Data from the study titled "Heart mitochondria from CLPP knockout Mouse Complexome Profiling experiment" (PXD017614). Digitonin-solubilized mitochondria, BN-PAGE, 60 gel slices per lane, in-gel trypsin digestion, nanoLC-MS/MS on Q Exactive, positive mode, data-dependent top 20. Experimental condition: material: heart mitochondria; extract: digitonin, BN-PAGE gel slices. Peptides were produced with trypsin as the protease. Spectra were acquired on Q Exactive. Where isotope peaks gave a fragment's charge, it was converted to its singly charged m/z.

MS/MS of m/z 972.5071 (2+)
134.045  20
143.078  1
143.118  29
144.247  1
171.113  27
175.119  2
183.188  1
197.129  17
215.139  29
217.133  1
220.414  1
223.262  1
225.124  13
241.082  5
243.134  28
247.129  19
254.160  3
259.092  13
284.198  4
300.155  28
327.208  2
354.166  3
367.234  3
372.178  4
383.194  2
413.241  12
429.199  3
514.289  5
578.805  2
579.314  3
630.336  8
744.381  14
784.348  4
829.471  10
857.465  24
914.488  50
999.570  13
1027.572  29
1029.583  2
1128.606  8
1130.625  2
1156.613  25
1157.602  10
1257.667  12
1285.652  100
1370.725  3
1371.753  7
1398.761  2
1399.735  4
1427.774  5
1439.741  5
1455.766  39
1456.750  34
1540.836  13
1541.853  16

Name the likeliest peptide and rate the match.
RPFTQNLGLEELGIELD, firm

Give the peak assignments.
y1: 134.045
internal-LG-CO: 143.118
internal-LG: 171.113
internal-LE-CO: 215.139
internal-LE-H2O: 225.124
internal-EE-H2O: 241.082
internal-LE: 243.134
y2: 247.129
b2: 254.160
internal-EE: 259.092
internal-LGL: 284.198
internal-GLE: 300.155
internal-LEE-H2O: 354.166
internal-LEE: 372.178
internal-LGLE: 413.241
internal-GLEE: 429.199
b9 2+: 514.289
b10 2+: 578.805
b5: 630.336
b6: 744.381
a7: 829.471
b7: 857.465
b8: 914.488
a9: 999.570
b9: 1027.572
b10: 1156.613
a11: 1257.667
b11: 1285.652
a13: 1427.774
b13: 1455.766

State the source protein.
Dihydrolipoyl dehydrogenase, mitochondrial (Dld, O08749), residues 316 to 332.